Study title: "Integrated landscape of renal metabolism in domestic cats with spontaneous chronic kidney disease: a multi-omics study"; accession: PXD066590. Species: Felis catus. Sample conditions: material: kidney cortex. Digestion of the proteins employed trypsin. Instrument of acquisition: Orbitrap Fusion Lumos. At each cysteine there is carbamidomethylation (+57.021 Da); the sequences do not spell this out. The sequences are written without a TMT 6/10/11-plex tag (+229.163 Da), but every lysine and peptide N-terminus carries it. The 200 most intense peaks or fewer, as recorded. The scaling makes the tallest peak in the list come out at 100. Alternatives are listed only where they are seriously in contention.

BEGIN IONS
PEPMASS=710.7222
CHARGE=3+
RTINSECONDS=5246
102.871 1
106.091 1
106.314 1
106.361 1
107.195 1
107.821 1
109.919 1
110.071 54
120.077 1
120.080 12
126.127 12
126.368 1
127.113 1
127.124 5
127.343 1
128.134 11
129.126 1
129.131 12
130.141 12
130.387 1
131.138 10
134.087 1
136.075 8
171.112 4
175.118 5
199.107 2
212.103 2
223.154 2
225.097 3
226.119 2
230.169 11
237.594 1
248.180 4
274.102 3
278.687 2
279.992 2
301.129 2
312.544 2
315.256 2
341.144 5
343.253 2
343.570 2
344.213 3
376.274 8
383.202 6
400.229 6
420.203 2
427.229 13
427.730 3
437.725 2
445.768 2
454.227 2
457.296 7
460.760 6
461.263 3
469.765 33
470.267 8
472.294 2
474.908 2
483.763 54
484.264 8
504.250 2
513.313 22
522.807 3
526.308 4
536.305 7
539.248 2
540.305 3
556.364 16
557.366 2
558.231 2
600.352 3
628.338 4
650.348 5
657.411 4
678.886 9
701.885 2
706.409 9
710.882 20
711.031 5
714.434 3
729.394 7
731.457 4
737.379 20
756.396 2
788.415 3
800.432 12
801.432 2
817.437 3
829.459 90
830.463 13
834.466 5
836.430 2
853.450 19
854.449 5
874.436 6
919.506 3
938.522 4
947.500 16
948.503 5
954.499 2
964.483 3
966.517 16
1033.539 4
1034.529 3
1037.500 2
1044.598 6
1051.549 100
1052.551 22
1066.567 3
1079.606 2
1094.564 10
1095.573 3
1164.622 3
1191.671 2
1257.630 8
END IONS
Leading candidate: NLVTGDHIPTPQDLPQR (prob. 99%)
Calculated monoisotopic mass: 2129.1432 Da
Backbone bonds with an ion: 15 of 16
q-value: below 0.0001
Taxon: Felis catus
Residues whose order the peaks leave open: P15-Q16
Explained peaks: imm. H at 110.071 | tag reporter at 126.127 | tag reporter at 127.124 | tag reporter at 128.134 | tag reporter at 129.126 | tag reporter at 129.131 | tag reporter at 130.141 | tag reporter at 131.138 | internal PT-CO at 171.112 | y1+ at 175.118 | internal PT at 199.107 | internal PQ at 226.119 | cleaved tag at 230.169 | internal TGD at 274.102 | internal PQD at 341.144 | b1+ at 344.213 | y3-NH3+ at 383.202 | y3+ at 400.229 | y7++ at 427.229 | y7++ 13C at 427.730 | internal PQDL at 454.227 | b2+ at 457.296 | b7++ at 483.763 | b7++ 13C at 484.264 | y4+ at 513.313 | internal PTPQD at 539.248 | b8++ at 540.305 | b3+ at 556.364 | b3+ 13C at 557.366 | y5+ at 628.338 | b4+ at 657.411 | b5+ at 714.434 | y13++ at 737.379 | y6+ at 756.396 | b6+ at 829.459 | b6+ 13C at 830.463 | y7-NH3+ at 836.430 | y7+ at 853.450 | y7+ 13C at 854.449 | a7+ at 938.522 | y8+ at 954.499 | b7+ at 966.517 | y9-H2O+ at 1033.539 | y9-NH3+ at 1034.529 | y9+ at 1051.549 | y9+ 13C at 1052.551 | b8+ at 1079.606